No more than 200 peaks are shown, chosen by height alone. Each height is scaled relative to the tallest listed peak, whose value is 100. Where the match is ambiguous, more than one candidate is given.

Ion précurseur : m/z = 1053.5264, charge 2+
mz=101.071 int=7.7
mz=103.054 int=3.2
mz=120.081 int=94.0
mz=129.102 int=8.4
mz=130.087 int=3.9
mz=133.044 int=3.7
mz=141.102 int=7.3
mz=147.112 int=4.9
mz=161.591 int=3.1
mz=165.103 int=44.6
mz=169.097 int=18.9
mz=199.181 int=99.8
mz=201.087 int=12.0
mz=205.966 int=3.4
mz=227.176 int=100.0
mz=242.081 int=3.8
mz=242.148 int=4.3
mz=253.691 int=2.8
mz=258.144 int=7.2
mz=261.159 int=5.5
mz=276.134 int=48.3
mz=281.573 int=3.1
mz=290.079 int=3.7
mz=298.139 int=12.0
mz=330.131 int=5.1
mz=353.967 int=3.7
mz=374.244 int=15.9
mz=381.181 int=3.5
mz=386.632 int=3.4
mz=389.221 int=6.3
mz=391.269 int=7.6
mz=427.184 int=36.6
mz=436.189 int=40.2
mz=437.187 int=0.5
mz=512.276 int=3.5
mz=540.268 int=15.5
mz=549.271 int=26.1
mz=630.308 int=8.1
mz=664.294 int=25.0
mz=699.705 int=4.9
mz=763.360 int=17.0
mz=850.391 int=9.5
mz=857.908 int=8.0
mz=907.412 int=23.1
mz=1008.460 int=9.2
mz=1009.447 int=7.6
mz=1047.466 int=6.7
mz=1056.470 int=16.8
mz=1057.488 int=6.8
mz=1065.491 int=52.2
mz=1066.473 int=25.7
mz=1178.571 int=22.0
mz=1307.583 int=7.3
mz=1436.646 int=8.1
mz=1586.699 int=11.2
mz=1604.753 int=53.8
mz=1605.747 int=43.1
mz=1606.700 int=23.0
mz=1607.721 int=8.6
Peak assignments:
101.071  imm(Q)
120.081  imm(F)
129.102  y1-H2O
130.087  y1-NH3
133.044  imm(C(cam))
141.102  internal-PA-CO
147.112  y1
169.097  internal-PA
199.181  a2
201.087  internal-AE
227.176  b2
258.144  y2-H2O
261.159  internal-IF
276.134  internal-FQ
290.079  internal-C[Carbamidomethyl]E
298.139  internal-PAE
330.131  internal-AEE
374.244  b3
427.184  internal-PAEE
436.189  y3
540.268  internal-PAEEL
549.271  y4
664.294  y5
763.360  y6
850.391  y7
857.908  y16-H2O 2+
907.412  y8
1008.460  y9
1047.466  y10-H2O
1065.491  y10
1178.571  y11
1436.646  y13
1604.753  y15
1605.747  y15 isotope
Match: LIFQPAEELGTGSVDIC[Carbamidomethyl]EK (prob. 0.99)
Modified residues: carbamidomethylation on C17; Chemical formula: C92H148N22O32S; Calculated monoisotopic mass: 2105.0351 Da; Precursor error: +1.5 ppm; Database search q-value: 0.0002

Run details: The protease here was trypsin. Data were collected on Q Exactive.